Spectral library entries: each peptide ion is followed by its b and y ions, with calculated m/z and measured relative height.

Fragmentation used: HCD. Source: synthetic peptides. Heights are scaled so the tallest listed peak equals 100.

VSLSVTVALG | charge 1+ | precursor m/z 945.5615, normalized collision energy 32
187.108 (50) b2
260.160 (17) y3
300.192 (37) b3
387.224 (100) b4
486.292 (18) b5
587.340 (45) b6
757.445 (27) b8

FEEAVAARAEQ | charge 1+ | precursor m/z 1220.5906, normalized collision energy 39
147.076 (10) y1
276.119 (3) y2
277.118 (100) b2
347.156 (3) y3
406.161 (81) b3
477.198 (71) b4
574.294 (7) y5
576.266 (13) b5
645.331 (7) y6
647.304 (8) b6
718.341 (3) b7
744.400 (2) y7
815.437 (19) y8
874.442 (17) b8
944.480 (13) y9
945.479 (4) b9
1073.522 (2) y10
1074.521 (11) b10

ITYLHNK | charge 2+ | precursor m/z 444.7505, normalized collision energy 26
147.113 (3) y1
215.139 (37) b2
261.156 (15) y2
337.685 (15) y5^2
378.202 (2) b3
388.208 (22) y6^2
398.215 (34) y3
491.286 (1) b4
511.299 (26) y4
628.345 (2) b5
674.362 (100) y5
742.388 (1) b6
775.410 (94) y6

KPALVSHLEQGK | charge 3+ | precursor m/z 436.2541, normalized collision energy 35
147.113 (90) y1
204.134 (100) y2
226.155 (24) b2
297.192 (19) b3
332.193 (20) y3
356.193 (19) y6^2
449.243 (13) y8^2
461.235 (38) y4
505.785 (30) y9^2
541.304 (28) y10^2
574.320 (47) y5
589.830 (39) y11^2
711.378 (42) y6
798.410 (46) y7
897.479 (13) y8
1010.563 (13) y9

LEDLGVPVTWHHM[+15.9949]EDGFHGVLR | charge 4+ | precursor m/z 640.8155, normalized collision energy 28
175.119 (2) y1
243.134 (20) b2
288.203 (1) y2
291.180 (1) y5^2
358.161 (24) b3
393.224 (3) y7^2
444.293 (2) y4
450.738 (1) y8^2
471.245 (1) b4
484.226 (2) y12^3
528.266 (3) b5
579.935 (3) y14^3
627.335 (10) b6
645.309 (100) y16^3
657.306 (5) y11^2
678.332 (8) y17^3
697.339 (9) y18^3
725.836 (3) y12^2
735.034 (4) y19^3
773.376 (7) y20^3
785.442 (3) y7
816.390 (2) y21^3
818.875 (2) y13^2
869.399 (9) y14^2
918.934 (3) y15^2
967.460 (43) y16^2
1045.505 (3) y18^2

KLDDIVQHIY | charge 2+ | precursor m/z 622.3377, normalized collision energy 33
182.081 (8) y1
242.186 (6) b2
295.165 (17) y2
342.700 (2) b6^2
357.213 (9) b3
406.729 (2) b7^2
432.224 (30) y3
472.240 (12) b4
475.259 (100) b8^2
531.801 (22) b9^2
560.283 (9) y4
585.324 (13) b5
659.351 (9) y5
684.393 (21) b6
772.435 (6) y6
812.451 (98) b7
887.462 (7) y7
949.510 (49) b8
1002.489 (21) y8
1115.573 (12) y9

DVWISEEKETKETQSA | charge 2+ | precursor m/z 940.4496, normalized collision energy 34
177.087 (7) y2
215.103 (27) b2
305.146 (4) y3
401.182 (100) b3
406.193 (5) y4
514.266 (18) b4
535.236 (3) y5
601.298 (4) b5
663.331 (16) y6
683.820 (7) y12^2
730.341 (2) b6
740.362 (6) y13^2
764.378 (18) y7
833.402 (10) y14^2
852.410 (3) b14^2
859.383 (3) b7
893.421 (9) y8
1021.516 (11) y9
1116.521 (6) b9
1150.559 (8) y10
1217.568 (3) b10
1279.601 (3) y11
1366.633 (22) y12
1479.717 (3) y13

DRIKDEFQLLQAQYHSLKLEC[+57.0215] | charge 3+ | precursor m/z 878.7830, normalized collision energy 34
179.048 (100) y1
272.135 (13) b2
308.091 (13) y2
314.674 (3) b5^2
379.196 (4) b6^2
385.219 (11) b3
421.175 (7) y3
443.726 (16) y7^2
452.730 (6) b7^2
513.314 (12) b4
516.759 (20) b8^2
525.258 (5) y8^2
549.270 (19) y4
573.301 (36) b9^2
589.287 (1) y9^2
624.806 (5) y10^2
628.341 (25) b5
629.843 (12) b10^2
662.354 (7) y5
688.835 (2) y11^2
693.872 (7) b11^2
729.391 (7) b12^2
745.377 (3) y12^2
749.386 (16) y6
757.384 (14) b6
793.420 (6) b13^2
886.445 (19) y7
904.452 (8) b7
939.483 (4) y15^2
943.481 (8) b15^2
986.997 (6) b16^2
1032.511 (14) b8
1043.539 (6) b17^2
1049.508 (8) y8
1107.587 (6) b18^2
1145.595 (10) b9
1164.129 (2) b19^2
1177.567 (3) y9
1228.650 (2) b20^2
1248.604 (6) y10
1258.679 (7) b10
1376.663 (2) y11

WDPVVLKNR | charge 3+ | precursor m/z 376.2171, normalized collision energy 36
175.119 (37) y1
265.674 (3) y4^2
289.162 (25) y2
302.114 (3) b2
315.208 (3) y5^2
364.742 (3) y6^2
413.269 (7) y7^2
417.257 (60) y3
530.341 (82) y4
629.409 (100) y5
728.478 (37) y6

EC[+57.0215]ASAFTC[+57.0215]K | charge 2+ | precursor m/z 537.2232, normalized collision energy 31
147.113 (10) y1
290.081 (20) b2
307.143 (53) y2
357.168 (1) y6^2
361.118 (3) b3
408.191 (58) y3
472.702 (5) y8^2
555.260 (60) y4
626.297 (51) y5
713.329 (99) y6
784.366 (100) y7
944.396 (4) y8

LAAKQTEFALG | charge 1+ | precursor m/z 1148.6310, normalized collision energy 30
185.128 (24) b2
256.166 (14) b3
384.261 (21) b4
512.319 (100) b5
613.367 (30) b6
742.409 (60) b7
765.378 (5) y7
889.478 (61) b8
893.473 (16) y8
960.515 (62) b9
964.510 (10) y9
1073.599 (49) b10